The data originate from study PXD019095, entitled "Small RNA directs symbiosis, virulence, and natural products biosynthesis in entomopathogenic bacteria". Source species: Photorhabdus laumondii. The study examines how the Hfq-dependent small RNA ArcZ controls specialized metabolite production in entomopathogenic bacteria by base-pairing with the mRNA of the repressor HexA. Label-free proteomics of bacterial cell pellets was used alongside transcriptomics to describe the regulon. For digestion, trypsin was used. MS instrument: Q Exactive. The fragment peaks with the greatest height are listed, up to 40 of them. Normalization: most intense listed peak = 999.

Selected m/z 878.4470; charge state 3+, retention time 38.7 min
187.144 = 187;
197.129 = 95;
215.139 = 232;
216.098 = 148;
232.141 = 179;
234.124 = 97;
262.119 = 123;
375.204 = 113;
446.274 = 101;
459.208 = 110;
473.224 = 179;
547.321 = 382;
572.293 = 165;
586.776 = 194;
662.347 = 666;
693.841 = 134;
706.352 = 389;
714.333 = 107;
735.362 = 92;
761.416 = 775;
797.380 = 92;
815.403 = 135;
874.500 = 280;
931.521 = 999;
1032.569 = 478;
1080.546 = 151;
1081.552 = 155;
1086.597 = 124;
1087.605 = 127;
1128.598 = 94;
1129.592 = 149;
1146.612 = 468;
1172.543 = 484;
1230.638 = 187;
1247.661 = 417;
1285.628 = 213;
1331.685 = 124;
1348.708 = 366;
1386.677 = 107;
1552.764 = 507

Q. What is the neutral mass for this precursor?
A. 2632.319 Da, the result of (m/z minus 1.00728) times 3.

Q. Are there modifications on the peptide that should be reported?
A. Nope.

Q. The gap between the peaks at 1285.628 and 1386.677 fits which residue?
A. That is a gap of 101.049, so it matches threonine (T) (residue mass 101.048).

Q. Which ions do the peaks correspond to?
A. 232.141 [y2 +GR], 446.274 [y4 +TI], 547.321 [y5 +T], 662.347 [y6 +D], 761.416 [y7 +V], 874.500 [y8 +L], 931.521 [y9 +G], 1032.569 [y10 +T], 1146.612 [y11 +N], 1247.661 [y12 +T], 1348.708 [y13 +T], 215.139 [b2 +IT], 473.224 [b4 +EE], 572.293 [b5 +V], 1172.543 [b11], 586.776 [b11^2], 1285.628 [b12 +I], 1386.677 [b13 +T], 693.841 [b13^2], 1128.598 [y11-H2O], 1129.592 [y11-NH3], 1230.638 [y12-NH3], 1331.685 [y13-NH3], 197.129 [b2-H2O], 735.362 [b14-H2O^2], 187.144 [a2], 216.098 [int. TN], 459.208 [int. TEEV]

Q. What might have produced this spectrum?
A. ITEEVKDGEGNITTNTGLVDTTIGR
Confidence: confident

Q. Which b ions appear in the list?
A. b2, b4, b5, b11, b12 and b13.

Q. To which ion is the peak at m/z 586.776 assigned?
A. The peak at m/z 586.776 is assigned to b11^2, which represents the first 11 residues (ITEEVKDGEGN), charge 2+.

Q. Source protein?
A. DNA-directed RNA polymerase subunit beta' (rpoC, Q7N9A3), residues 552 to 576.